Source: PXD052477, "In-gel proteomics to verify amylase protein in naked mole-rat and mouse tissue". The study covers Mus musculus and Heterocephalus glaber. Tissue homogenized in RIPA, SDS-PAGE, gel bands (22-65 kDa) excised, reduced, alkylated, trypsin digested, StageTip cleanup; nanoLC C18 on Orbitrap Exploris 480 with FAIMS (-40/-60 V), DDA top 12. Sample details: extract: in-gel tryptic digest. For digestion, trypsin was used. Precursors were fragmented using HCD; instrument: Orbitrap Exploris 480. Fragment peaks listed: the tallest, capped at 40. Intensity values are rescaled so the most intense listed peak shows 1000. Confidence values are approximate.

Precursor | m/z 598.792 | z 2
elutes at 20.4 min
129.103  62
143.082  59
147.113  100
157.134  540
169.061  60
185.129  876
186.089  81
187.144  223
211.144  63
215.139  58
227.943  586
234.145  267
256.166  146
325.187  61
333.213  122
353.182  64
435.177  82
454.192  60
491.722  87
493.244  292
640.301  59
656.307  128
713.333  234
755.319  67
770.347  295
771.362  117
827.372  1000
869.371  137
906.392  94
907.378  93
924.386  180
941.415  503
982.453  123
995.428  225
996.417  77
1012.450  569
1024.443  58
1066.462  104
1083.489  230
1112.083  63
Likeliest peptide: LAANGGGYC[Carbamidomethyl]VSK
ID confidence: 85%
Lower-ranked matches: IAANGGGYC[Carbamidomethyl]VSK (confidence 10%)
Mass alone cannot separate the I and L versions.
Modifications: carbamidomethylation on C9
Chemical formula: C50H81N15O17S
Share of listed intensity explained: 74%
Observed mass: 1195.569 Da
Residues the ladder does not order: none
Peak labels, taking the likeliest candidate: 129.10 y1-H2O, 143.08 internal-AA, 147.11 y1, 157.13 a2, 185.13 b2, 186.09 internal-AN, 234.15 y2, 256.17 b3, 333.21 y3, 353.18 b4-NH3, 493.24 y4, 656.31 y5, 713.33 y6, 770.35 y7, 827.37 y8, 924.39 y9-NH3, 941.42 y9, 995.43 y10-NH3, 1012.45 y10, 1066.46 y11-NH3, 1083.49 y11